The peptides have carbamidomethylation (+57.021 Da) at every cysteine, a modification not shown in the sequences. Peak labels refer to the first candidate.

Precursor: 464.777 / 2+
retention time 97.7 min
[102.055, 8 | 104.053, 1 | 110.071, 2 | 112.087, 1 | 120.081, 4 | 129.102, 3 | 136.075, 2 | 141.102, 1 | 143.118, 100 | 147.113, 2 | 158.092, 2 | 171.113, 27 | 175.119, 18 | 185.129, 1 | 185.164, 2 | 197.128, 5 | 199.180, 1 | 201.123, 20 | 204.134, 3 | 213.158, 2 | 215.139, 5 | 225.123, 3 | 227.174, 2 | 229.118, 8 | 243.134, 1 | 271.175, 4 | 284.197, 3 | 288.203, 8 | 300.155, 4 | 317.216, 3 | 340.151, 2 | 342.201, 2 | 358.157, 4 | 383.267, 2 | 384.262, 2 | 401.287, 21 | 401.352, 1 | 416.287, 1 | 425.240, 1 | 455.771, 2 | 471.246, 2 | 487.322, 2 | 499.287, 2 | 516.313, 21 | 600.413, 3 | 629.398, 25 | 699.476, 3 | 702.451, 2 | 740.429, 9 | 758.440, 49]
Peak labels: y1 +R (175.119), y2 +L (288.203), y3 +L (401.287), y4 +D (516.313), y5 +L (629.398), y6 +E (758.440), b2 +GI (171.113), b3 +E (300.155), y1-NH3 (158.092), y2-NH3 (271.175), y3-NH3 (384.262), y4-NH3 (499.287), y6-H2O (740.429), a2 (143.118), parent-H2O++ (455.771), internal LL-CO (199.180), internal IE-CO (215.139), internal IE-H2O (225.123), internal LL (227.174), internal IE (243.134), internal LDL (342.201), internal IELD (471.246), immonium E (102.055), immonium R-NH3 (112.087)
Peptide: GIELDLLR
P(correct): 99%
Close rivals: n/a
Formula: C41H73N11O13 | Monoisotopic mass: 927.5389 Da | Share of listed intensity explained: 79% | Backbone bonds with an ion: 6 of 7 | Source protein: Quinolinate synthase (nadA, Q1LJC9) | Position in protein: 226-233 | Precursor neutral mass: 927.539 Da | Residues the ladder does not order: G1-I2
Looks chimeric with: DIVLAVIGK, 2+, precursor 464.30. Ions: y1 (147.113), y2 (204.134), b2 (229.118), y3 (317.216), y4 (416.287), y5 (487.322), y7 (699.476)

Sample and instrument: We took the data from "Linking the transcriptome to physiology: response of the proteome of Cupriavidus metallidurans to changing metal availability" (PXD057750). Sample from Cupriavidus metallidurans CH34. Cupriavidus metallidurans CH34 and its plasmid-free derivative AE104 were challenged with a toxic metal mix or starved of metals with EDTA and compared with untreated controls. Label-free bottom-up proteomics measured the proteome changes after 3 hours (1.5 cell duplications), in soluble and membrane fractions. Experimental condition: medium: Tris-buffered mineral salt medium with sodium gluconate. Digested with trypsin. Spectra were recorded on Orbitrap Exploris 480 using HCD fragmentation.